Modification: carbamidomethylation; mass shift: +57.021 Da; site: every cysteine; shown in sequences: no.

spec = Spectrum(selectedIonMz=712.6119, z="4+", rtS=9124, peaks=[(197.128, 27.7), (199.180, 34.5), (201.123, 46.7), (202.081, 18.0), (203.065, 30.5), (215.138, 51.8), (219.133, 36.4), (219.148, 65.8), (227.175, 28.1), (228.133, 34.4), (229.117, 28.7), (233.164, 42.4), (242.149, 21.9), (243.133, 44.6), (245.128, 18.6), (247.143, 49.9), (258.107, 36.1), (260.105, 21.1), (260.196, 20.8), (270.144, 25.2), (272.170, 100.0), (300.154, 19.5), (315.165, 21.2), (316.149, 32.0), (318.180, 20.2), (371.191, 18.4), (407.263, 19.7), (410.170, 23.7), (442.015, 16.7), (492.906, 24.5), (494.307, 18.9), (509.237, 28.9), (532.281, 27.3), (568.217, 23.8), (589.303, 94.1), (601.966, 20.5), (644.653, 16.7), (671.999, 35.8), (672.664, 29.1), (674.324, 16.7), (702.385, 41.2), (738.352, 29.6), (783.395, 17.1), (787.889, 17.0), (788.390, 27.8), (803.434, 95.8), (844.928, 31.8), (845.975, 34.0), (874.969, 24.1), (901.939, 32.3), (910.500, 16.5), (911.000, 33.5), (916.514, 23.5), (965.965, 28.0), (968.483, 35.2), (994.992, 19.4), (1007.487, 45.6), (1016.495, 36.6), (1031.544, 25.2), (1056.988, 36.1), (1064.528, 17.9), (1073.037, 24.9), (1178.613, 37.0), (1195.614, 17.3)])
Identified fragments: b2 201.123, y2 219.133, y3-H2O 315.165, y3-NH3 316.149, b12++ 674.324, b13++ 738.352, b14++ 787.889, b14++ iso1 788.390, b16++ 901.939, b17++ 965.965, b18-H2O++ 1007.487, b18++ 1016.495, b19-NH3++ 1064.528, b19++ 1073.037
First choice: LSHAKEENLGMHQVLDQTLQELNSL
How sure: probable
Mods: none; Calculated monoisotopic mass: 2846.4233 Da; Precursor error: -1.7 ppm; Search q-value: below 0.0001; Protein match: Tropomyosin 4a (TPM4, A0A671VL41); Organism: Sparus aurata; Residues the ladder does not order: L1-S2, H3-H12, L15-D16, Q20-N23, S24-L25

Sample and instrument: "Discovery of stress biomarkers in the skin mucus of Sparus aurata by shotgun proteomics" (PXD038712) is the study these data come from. This sample is of Sparus aurata origin. Recorded for this sample: material: skin mucus; treatment: hypoxia. The proteins underwent trypsin digestion. MS/MS acquired on Q Exactive.